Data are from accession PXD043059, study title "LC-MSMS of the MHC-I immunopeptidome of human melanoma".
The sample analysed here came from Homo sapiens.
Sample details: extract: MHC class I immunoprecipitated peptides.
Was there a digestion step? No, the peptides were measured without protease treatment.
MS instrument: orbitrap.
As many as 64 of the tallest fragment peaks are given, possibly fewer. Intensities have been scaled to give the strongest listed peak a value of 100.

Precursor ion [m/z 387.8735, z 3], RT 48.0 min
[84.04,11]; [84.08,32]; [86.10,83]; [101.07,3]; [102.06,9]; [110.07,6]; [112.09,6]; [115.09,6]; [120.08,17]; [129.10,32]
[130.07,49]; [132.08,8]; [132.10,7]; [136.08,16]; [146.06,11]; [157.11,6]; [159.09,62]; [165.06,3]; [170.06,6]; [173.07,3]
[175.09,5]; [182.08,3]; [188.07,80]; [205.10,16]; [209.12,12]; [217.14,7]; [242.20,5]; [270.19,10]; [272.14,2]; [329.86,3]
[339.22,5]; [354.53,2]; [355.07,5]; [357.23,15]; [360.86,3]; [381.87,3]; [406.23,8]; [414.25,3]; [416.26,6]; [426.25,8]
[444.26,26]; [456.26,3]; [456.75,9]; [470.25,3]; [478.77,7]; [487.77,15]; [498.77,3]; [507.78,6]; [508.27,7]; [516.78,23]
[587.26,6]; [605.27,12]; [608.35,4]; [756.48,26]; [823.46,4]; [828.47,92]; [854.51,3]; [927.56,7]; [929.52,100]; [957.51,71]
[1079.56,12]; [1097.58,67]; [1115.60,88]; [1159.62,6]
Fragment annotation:
205.10 y1
605.27 y4
270.19 b2
357.23 b3
444.26 b4
828.47 b7
957.51 b8
587.26 y4-H2O
339.22 b3-H2O
426.25 b4-H2O
406.23 b7-NH3 2+
470.25 b8-H2O 2+
242.20 a2
416.26 a4
929.52 a8
381.87 prec-H2O 3+
84.04 immonium E-H2O
86.10 immonium L/I
102.06 immonium E
112.09 immonium R-NH3
159.09 immonium W
Best hit: RISSIRDEW
Estimated confidence: high, 99%
Lower-ranked matches: none close
Monoisotopic mass: 1160.5938 Da | Mass error: +4.2 ppm | Intensity explained: 47% | Bond coverage: 6 of 8 | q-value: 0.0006 | Protein: Pecanex-like protein 1 (PCNX1, Q96RV3) | Neutral mass: 1160.599 Da | Order taken from the database: R1-I2, R6-D7